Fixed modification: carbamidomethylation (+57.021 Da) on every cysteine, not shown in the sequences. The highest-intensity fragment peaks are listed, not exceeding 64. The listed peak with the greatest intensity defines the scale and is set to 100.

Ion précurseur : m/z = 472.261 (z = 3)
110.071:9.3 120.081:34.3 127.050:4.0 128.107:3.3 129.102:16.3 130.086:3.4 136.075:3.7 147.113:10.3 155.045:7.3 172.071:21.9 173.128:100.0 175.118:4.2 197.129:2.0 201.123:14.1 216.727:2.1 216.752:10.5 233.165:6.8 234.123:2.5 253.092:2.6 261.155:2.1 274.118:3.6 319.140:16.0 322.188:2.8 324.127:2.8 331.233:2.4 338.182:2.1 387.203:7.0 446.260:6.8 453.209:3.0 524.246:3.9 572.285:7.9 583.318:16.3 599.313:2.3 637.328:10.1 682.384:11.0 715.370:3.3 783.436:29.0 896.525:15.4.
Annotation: immonium H at 110.071, immonium F at 120.081, y1-H2O at 129.102, y1-NH3 at 130.086, y1 at 147.113, internal GN at 172.071, a2 at 173.128, b2 at 201.123, internal HD at 253.092, internal GNF at 319.140, internal HDA at 324.127, y3 at 331.233, internal TVH at 338.182, y4 at 446.260, internal TVHD at 453.209, y5 at 583.318, y11-NH3 2+ at 599.313, y6 at 682.384, b7-H2O at 715.370, y7 at 783.436, y8 at 896.525
Ranked matches:
1) SLGNFITVHDALK [firm]
PTMs: none | Formula: C64H103N17O19 | Calculated mass: 1413.7616 Da | Backbone bonds with an ion: 8 of 12 | Order taken from the database: S1-L2, G3-F5, A11-L12

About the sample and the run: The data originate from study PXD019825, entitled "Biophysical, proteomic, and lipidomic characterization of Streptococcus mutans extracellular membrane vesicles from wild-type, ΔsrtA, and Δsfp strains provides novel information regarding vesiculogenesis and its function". The sample originates from Streptococcus mutans serotype C. Sample details: material: cytoplasmic membrane; medium: Terleckyj defined medium; genotype: sfp deletion. Proteolytic enzyme: trypsin. The data come from Q Exactive HF.